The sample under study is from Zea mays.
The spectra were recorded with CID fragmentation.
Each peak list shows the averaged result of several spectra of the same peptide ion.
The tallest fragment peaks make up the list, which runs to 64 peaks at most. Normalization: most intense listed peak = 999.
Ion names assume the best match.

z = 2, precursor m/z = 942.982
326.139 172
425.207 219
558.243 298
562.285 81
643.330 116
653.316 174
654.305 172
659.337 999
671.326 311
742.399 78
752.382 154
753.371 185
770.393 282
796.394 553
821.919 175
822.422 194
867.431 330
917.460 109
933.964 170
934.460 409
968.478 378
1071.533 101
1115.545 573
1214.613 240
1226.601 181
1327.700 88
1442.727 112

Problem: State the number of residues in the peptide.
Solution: Number of residues: 17.

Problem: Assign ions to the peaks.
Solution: y5 (562.285); y6 (659.337); y7 (796.394); y8 (867.431); y9 (968.478); y10 (1115.545); y11 (1214.613); y12 (1327.700); y13 (1442.727); y15²⁺ (821.919); b5 (558.243); b6 (671.326); b7 (770.393); b8 (917.460); b11 (1226.601); b3-H2O (326.139); b4-H2O (425.207); b6-H2O (653.316); b6-NH3 (654.305); b7-H2O (752.382); b7-NH3 (753.371); b10-H2O (1071.533); a6 (643.330); a7 (742.399); parent-H2O²⁺ (933.964); parent-NH3²⁺ (934.460); y15²⁺ isotope (822.422)

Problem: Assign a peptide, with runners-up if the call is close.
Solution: NQTVDLVFTAHPTQSAR
Confidence in the match: 99%

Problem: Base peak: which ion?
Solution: The m/z 659.337 peak is y6, meaning the last 6 residues (PTQSAR), charge 1+.